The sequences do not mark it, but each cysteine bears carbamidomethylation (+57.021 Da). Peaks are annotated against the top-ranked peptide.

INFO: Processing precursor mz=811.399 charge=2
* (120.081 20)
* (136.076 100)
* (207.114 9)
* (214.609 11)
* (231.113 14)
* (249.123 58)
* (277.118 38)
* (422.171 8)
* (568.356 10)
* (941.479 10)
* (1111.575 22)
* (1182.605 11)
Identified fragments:
m/z 568.36: y5
m/z 1111.58: y10
m/z 1182.61: y11 +A
m/z 277.12: b2 +EF
m/z 422.17: b3-H2O
m/z 249.12: a2
m/z 120.08: immonium F
m/z 136.08: immonium Y
What it could be: {"EFYAGLDEEHKGVK": "fairly high"}
Chemical formula: C73H108N18O24
Calculated mass: 1620.7784 Da
Explained intensity: 86%
Neutral mass: 1620.783 Da
Stretches of unproven order: E1-F2, G5-E9, H10-K14

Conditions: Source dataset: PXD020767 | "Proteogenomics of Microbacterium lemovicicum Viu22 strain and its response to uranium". The sample analysed here came from Microbacterium sp. LEw-1055. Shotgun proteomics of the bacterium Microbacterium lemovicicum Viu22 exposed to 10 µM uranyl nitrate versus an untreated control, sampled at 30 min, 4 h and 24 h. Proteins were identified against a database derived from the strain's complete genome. Experimental condition: strain: Viu22. Digestion: trypsin. Instrument = Q Exactive HF.